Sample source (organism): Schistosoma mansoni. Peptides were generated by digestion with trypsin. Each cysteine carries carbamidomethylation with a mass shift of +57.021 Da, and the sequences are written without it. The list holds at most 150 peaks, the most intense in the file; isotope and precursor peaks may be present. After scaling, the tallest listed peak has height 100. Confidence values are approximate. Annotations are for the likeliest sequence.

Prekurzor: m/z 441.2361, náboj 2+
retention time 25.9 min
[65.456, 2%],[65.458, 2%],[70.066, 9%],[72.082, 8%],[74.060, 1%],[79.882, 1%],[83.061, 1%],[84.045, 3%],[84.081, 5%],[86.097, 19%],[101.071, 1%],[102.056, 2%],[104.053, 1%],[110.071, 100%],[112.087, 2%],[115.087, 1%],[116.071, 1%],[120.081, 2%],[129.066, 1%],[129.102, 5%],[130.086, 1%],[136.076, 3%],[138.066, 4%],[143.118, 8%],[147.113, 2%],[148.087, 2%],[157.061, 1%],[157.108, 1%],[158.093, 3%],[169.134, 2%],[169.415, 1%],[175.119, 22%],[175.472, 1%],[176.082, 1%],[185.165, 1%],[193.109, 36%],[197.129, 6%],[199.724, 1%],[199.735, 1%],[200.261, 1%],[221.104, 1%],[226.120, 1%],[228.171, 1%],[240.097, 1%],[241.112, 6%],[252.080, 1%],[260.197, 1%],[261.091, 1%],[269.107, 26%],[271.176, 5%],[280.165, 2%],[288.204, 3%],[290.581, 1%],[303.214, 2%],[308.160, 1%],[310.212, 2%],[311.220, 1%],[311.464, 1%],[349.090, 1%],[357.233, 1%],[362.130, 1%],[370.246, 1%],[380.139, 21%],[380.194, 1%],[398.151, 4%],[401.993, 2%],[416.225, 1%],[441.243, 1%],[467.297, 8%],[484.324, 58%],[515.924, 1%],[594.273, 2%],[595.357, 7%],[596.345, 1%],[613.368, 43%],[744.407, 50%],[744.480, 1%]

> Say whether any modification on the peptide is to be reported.
Modifications to report: none.

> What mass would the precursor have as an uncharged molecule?
880.458 Da, which is the difference m/z − 1.00728 multiplied by 2.

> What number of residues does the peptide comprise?
Peptide length = 7 residues.

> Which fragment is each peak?
mz,ion
70.066,imm. P
72.082,imm. V
84.045,imm. E-H2O
86.097,imm. L/I
102.056,imm. E
104.053,imm. M
110.071,imm. H
112.087,imm. R-NH3
157.108,y1-H2O
158.093,y1-NH3
169.134,int PV-CO
175.119,y1
197.129,int PV
241.112,a2
261.091,int ME
269.107,b2
271.176,y2-NH3
288.204,y2
310.212,int PVL
370.246,y3-NH3
380.139,b3-H2O
398.151,b3
467.297,y4-NH3
484.324,y4
594.273,b5
595.357,y5-H2O
596.345,y5-NH3
613.368,y5
744.407,y6

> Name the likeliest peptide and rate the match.
1. HMEPVLR (high)

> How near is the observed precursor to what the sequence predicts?
The deviation from the calculated m/z of 441.2367 is -1.4 ppm.

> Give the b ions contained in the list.
b2, b3 and b5.

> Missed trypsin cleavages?
Count: 0.

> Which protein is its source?
Eukaryotic translation initiation factor 2 subunit 2 (C4QPK4), residues 214 to 220.